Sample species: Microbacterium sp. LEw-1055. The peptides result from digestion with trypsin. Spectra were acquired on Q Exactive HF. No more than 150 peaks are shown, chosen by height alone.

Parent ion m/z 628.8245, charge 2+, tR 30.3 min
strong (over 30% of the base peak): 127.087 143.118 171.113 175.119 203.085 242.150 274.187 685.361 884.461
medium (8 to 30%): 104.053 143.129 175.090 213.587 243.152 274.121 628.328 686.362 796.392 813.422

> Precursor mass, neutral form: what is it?
1255.634 Da; that is (m/z − 1.00728) times 2.

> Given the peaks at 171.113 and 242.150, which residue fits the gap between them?
Observed 71.037, residue mass 71.037, matched to alanine (A).

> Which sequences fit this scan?
1) AVAMAQGPQEVR - 99%

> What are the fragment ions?
104.05 = immonium M; 143.12 = a(2); 171.11 = b(2); 175.09 = int AM-CO; 175.12 = y(1); 203.09 = int AM; 242.15 = b(3); 243.15 = b(3) isotope; 274.12 = int AMA; 274.19 = y(2); 685.36 = y(6); 686.36 = y(6) isotope; 796.39 = y(7)-NH3; 813.42 = y(7); 884.46 = y(8)

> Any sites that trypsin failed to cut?
It has none.

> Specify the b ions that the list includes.
b2 and b3.